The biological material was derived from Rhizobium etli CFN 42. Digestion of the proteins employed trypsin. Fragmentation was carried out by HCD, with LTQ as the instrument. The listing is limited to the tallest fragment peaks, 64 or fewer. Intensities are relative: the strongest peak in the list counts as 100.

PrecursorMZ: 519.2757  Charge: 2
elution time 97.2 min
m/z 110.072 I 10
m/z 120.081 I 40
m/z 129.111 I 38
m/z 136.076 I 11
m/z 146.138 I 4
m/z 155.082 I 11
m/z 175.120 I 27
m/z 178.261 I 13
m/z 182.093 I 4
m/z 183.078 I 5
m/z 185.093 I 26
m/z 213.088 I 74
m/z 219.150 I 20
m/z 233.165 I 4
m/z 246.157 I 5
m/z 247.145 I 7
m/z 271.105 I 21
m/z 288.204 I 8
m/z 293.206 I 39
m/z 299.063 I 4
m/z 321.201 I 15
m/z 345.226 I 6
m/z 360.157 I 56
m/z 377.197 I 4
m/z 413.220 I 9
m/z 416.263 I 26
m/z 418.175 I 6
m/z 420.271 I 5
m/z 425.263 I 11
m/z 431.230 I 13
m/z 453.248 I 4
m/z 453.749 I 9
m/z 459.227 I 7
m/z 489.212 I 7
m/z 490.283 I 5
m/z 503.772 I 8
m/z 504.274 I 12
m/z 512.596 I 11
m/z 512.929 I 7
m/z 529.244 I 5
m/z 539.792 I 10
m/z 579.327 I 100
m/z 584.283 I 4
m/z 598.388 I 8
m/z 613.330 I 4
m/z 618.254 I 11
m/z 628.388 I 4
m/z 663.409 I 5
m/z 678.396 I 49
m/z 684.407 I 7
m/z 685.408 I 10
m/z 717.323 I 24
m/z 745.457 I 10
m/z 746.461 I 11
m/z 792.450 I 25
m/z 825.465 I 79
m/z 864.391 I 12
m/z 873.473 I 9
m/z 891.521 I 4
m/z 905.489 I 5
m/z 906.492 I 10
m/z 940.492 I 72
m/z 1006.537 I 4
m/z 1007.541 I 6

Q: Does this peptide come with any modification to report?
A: No reportable modification.

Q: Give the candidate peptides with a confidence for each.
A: PDFVYAVAR
Match confidence: confident

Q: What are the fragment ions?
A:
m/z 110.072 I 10 unassigned
m/z 120.081 I 40 imm F
m/z 129.111 I 38 unassigned
m/z 136.076 I 11 imm Y
m/z 146.138 I 4 unassigned
m/z 155.082 I 11 unassigned
m/z 175.120 I 27 y1
m/z 178.261 I 13 unassigned
m/z 182.093 I 4 unassigned
m/z 183.078 I 5 unassigned
m/z 185.093 I 26 a2
m/z 213.088 I 74 b2
m/z 219.150 I 20 int. FV-CO
m/z 233.165 I 4 unassigned
m/z 246.157 I 5 y2
m/z 247.145 I 7 int. FV
m/z 271.105 I 21 unassigned
m/z 288.204 I 8 unassigned
m/z 293.206 I 39 unassigned
m/z 299.063 I 4 unassigned
m/z 321.201 I 15 unassigned
m/z 345.226 I 6 y3
m/z 360.157 I 56 b3
m/z 377.197 I 4 unassigned
m/z 413.220 I 9 unassigned
m/z 416.263 I 26 y4
m/z 418.175 I 6 unassigned
m/z 420.271 I 5 unassigned
m/z 425.263 I 11 unassigned
m/z 431.230 I 13 a4
m/z 453.248 I 4 unassigned
m/z 453.749 I 9 unassigned
m/z 459.227 I 7 b4
m/z 489.212 I 7 unassigned
m/z 490.283 I 5 unassigned
m/z 503.772 I 8 unassigned
m/z 504.274 I 12 unassigned
m/z 512.596 I 11 unassigned
m/z 512.929 I 7 unassigned
m/z 529.244 I 5 unassigned
m/z 539.792 I 10 unassigned
m/z 579.327 I 100 y5
m/z 584.283 I 4 unassigned
m/z 598.388 I 8 unassigned
m/z 613.330 I 4 unassigned
m/z 618.254 I 11 unassigned
m/z 628.388 I 4 unassigned
m/z 663.409 I 5 unassigned
m/z 678.396 I 49 y6
m/z 684.407 I 7 unassigned
m/z 685.408 I 10 unassigned
m/z 717.323 I 24 unassigned
m/z 745.457 I 10 unassigned
m/z 746.461 I 11 unassigned
m/z 792.450 I 25 unassigned
m/z 825.465 I 79 y7
m/z 864.391 I 12 unassigned
m/z 873.473 I 9 unassigned
m/z 891.521 I 4 unassigned
m/z 905.489 I 5 unassigned
m/z 906.492 I 10 unassigned
m/z 940.492 I 72 y8
m/z 1006.537 I 4 unassigned
m/z 1007.541 I 6 unassigned

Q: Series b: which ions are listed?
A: b2, b3 and b4.

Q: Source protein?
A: Nitrogenase molybdenum-iron protein beta chain (RHE_PD00306, Q8KH56), residues 388 to 396 (other genes whose proteins hold it: 1).